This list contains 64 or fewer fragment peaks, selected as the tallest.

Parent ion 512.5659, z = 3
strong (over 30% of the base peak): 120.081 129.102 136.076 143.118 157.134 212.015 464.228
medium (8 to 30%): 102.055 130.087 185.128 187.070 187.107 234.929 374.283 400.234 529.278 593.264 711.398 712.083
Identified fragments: 464.228 y4, 593.264 y5, 102.055 E immonium
Interpretation: M(ox)PDLNAADVEAAM(ox)R
Estimated confidence: 0.60
Could also be: other (prob. 0.40)

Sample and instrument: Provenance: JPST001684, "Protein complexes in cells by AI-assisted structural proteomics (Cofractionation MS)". The sample was obtained from Bacillus subtilis subsp. subtilis str. 168. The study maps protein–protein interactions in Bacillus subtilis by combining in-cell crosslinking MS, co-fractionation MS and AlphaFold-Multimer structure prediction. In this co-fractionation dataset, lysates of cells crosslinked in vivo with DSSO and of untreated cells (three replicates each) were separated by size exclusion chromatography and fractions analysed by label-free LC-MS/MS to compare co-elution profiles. Sample details: strain: 168. Cleavage enzyme: trypsin. Spectra were acquired on Q Exactive.